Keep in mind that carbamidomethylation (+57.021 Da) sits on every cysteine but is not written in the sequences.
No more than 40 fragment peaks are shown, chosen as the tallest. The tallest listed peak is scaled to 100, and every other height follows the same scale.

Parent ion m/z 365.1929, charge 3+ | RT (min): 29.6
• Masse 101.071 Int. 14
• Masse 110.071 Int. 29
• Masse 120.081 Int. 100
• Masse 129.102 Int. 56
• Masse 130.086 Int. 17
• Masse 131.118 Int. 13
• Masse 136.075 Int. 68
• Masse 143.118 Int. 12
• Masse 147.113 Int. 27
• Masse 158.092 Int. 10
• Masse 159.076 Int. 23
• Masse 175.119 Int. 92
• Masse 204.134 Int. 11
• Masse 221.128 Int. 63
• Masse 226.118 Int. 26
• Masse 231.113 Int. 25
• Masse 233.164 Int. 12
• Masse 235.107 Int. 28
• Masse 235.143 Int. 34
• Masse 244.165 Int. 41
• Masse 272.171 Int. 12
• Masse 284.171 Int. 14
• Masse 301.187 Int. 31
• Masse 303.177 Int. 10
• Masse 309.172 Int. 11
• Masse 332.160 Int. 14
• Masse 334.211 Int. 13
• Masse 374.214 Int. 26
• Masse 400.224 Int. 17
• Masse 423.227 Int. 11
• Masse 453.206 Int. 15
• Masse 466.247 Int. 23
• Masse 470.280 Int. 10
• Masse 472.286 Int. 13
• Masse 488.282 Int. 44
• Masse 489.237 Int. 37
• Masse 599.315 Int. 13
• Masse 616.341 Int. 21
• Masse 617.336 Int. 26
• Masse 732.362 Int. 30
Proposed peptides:
- TFLDKDAQR (0.99)
Modifications: none
Elemental formula: C47H76N14O16
Calculated mass: 1092.5564 Da
Intensity explained: 43%
Backbone bonds with an ion: 7 of 8
Protein: Remodeling and spacing factor 1 (RSF1, Q96T23)
Explained peaks: [(101.07, "imm. Q"), (120.08, "imm. F"), (158.09, "y1-NH3"), (175.12, "y1"), (221.13, "a2"), (231.11, "b2-H2O"), (303.18, "y2"), (309.17, "y5^2"), (334.21, "a3"), (374.21, "y3"), (423.23, "y7^2"), (489.24, "y4"), (617.34, "y5"), (732.36, "y6")]

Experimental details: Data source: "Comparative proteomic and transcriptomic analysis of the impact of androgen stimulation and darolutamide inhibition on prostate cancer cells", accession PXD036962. Organism of origin: Homo sapiens. Digestion enzyme: trypsin. Recorded with HCD fragmentation (instrument: Q Exactive Plus).